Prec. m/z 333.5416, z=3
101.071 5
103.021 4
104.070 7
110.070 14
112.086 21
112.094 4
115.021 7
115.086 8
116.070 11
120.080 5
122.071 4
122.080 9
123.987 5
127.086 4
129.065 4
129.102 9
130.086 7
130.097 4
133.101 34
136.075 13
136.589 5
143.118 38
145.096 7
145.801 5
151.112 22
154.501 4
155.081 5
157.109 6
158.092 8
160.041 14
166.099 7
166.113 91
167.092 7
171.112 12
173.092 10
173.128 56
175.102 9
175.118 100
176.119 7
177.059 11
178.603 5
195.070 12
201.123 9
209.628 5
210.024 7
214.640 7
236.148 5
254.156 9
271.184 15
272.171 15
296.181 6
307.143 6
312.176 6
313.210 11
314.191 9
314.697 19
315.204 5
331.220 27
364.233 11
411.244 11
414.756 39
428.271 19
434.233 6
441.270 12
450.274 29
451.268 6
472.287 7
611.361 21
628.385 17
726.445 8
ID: KLWLSVPR
Confidence: 0.45
Fragment annotation: R-NH3 immonium (112.086) | y2 2+ (136.589) | y1-H2O (157.109) | y1-NH3 (158.092) | y1 (175.118) | b3 2+ (214.640) | b4 2+ (271.184) | y2 (272.171) | b5 2+ (314.697) | b6 2+ (364.233) | b3-NH3 (411.244) | b3 (428.271) | b5-NH3 (611.361) | b5 (628.385)

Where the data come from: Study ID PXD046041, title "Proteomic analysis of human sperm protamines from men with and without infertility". The sample was obtained from Homo sapiens. Recorded for this sample: material: sperm; extract: acid-extracted protamines, gel bands of protamine 1 and 2. Proteins were cut into peptides with trypsin. Acquired on Orbitrap Fusion Lumos.